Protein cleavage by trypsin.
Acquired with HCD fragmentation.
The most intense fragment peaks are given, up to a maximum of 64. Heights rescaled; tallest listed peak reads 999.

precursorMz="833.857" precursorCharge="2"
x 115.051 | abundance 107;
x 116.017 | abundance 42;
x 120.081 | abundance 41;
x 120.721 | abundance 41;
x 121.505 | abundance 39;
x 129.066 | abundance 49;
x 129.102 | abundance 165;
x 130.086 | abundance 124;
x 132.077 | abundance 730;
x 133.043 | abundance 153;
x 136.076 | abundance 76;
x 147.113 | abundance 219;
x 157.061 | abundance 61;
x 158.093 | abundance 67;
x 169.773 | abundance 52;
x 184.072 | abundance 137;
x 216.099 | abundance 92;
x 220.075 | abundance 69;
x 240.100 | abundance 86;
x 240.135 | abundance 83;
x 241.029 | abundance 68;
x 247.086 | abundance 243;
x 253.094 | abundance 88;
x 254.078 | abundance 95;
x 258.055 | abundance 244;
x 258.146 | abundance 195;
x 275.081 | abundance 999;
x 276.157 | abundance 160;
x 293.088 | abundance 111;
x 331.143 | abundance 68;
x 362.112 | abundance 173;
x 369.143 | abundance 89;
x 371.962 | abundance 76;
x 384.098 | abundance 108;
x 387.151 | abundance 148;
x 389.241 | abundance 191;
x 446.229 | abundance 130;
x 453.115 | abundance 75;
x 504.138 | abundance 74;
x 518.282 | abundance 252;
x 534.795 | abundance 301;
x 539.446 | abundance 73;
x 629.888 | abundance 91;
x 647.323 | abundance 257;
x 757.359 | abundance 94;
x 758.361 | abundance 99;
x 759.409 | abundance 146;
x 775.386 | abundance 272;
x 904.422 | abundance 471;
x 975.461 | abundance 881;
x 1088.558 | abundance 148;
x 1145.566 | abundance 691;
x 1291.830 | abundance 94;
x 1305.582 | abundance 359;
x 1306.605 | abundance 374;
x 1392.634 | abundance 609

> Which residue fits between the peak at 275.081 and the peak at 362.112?
Taking the difference yields 87.031, in agreement with serine (S), residue mass 87.032.

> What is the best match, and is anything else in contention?
NC[Carbamidomethyl]SC[Carbamidomethyl]GLAEQEELEK, probability 99%

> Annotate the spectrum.
y1-H2O: 129.102
y1-NH3: 130.086
immonium C(cam): 133.043
y1: 147.113
a2: 247.086
b2-NH3: 258.055
y2-H2O: 258.146
b2: 275.081
y2: 276.157
int. C[Carbamidomethyl]GL: 331.143
b3: 362.112
int. EQE-H2O: 369.143
int. EQE: 387.151
y3: 389.241
b4-H2O: 504.138
y4: 518.282
y5: 647.323
y6-NH3: 758.361
y6: 775.386
y7: 904.422
y8: 975.461
y9: 1088.558
y10: 1145.566
y11: 1305.582
y12: 1392.634

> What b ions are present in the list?
b2 and b3.

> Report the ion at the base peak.
m/z 275.081 is labelled b2, which refers to the first 2 residues (NC), charge 1+.